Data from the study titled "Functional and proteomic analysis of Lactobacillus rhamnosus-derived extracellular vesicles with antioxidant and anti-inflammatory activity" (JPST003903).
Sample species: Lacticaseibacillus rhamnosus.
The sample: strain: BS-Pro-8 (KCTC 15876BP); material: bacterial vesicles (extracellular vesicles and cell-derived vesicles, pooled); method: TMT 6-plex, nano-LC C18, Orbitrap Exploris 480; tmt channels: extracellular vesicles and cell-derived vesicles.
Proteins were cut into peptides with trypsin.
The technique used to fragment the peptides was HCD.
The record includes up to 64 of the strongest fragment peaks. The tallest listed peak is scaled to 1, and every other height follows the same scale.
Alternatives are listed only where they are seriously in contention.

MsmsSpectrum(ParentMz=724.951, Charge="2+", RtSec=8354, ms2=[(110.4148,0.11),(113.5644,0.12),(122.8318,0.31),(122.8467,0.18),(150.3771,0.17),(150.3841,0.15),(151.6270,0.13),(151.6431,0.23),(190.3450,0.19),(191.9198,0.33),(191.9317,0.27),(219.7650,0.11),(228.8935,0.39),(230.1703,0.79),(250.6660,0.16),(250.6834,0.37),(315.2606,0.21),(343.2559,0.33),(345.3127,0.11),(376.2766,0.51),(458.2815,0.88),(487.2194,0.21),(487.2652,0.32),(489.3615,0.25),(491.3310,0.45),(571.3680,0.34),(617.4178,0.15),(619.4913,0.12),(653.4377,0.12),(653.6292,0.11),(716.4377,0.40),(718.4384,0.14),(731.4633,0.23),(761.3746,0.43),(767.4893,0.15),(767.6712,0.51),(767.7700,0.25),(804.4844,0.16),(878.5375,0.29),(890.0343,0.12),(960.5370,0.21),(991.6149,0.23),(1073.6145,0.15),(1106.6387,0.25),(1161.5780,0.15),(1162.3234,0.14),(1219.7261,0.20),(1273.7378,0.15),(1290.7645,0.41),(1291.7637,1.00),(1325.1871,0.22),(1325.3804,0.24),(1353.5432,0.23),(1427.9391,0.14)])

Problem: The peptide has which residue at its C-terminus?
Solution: Lysine, i.e. K.

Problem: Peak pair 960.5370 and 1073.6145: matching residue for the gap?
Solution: Delta = 113.0775; match: leucine or isoleucine (L/I) (residue mass 113.0841).

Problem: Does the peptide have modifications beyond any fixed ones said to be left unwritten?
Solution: Yes. Present: a TMT 6/10/11-plex tag on the N-terminus and a TMT 6/10/11-plex tag on K8.

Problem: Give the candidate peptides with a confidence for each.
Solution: (tmt)-LDLFNQLK(tmt)
How sure: very high, 99%

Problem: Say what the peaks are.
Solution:
mz,ion
230.1703,cleaved tag
315.2606,a1
343.2559,b1
376.2766,y1
458.2815,b2
489.3615,y2
571.3680,b3
617.4178,y3
716.4377,precursor-NH3^2
718.4384,b4
731.4633,y4
878.5375,y5
960.5370,b6
991.6149,y6
1073.6145,b7
1106.6387,y7

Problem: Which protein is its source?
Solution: DNA repair protein RecN (recN, A0AB74IE63), residues 309 to 316.

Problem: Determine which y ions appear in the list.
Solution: y1, y2, y3, y4, y5, y6 and y7.